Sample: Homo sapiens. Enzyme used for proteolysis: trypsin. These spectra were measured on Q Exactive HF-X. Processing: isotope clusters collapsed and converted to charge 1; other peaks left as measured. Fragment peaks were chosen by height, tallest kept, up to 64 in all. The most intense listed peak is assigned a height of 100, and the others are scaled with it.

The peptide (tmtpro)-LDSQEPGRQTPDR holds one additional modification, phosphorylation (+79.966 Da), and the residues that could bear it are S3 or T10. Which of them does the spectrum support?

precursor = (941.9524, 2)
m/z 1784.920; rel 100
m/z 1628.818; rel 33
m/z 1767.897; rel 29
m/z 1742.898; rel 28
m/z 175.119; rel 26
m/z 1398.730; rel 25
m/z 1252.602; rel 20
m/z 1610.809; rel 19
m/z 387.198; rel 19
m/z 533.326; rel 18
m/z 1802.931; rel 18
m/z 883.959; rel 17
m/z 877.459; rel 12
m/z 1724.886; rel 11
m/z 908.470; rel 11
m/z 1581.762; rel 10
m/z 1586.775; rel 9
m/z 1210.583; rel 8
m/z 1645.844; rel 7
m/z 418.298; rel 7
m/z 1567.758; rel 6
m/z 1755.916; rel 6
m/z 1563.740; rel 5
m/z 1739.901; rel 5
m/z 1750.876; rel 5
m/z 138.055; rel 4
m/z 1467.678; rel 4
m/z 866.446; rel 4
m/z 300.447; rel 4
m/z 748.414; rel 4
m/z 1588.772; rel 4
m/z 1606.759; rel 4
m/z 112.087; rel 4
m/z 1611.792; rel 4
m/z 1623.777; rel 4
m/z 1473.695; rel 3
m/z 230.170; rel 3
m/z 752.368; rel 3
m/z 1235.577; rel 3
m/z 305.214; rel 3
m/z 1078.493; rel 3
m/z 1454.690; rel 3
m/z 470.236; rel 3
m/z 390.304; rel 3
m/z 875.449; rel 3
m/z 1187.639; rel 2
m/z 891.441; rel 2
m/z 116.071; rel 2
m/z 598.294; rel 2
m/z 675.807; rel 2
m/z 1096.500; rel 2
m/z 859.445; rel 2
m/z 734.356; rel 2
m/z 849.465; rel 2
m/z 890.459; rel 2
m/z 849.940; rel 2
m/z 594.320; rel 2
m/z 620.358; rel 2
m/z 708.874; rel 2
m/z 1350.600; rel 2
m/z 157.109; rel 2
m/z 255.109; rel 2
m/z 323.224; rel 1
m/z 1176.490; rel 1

The observation of b4 at 748.414, b5 at 877.459 and b8 at 1187.639 is consistent with T10 and inconsistent with S3. The modification is assigned to T10: (tmtpro)-LDSQEPGRQT(ph)PDR.

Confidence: 99%
Peak labels:
y1 +R	175.119
y3 +PD	387.198
b1 +(tmtpro)-L	418.298
b2 +D	533.326
b3 +S	620.358
b4 +Q	748.414
b5 +E	877.459
b8 +PGR	1187.639
b8²⁺	594.320
y1-H2O	157.109
y4-H3PO4	470.236
y5-H3PO4	598.294
y8-H3PO4	908.470
y11-H3PO4	1252.602
b5-H2O	859.445
b10-H3PO4	1398.730
b12-H3PO4	1610.809
a1	390.304
a5	849.465
imm R-NH3	112.087
cleaved tag	305.214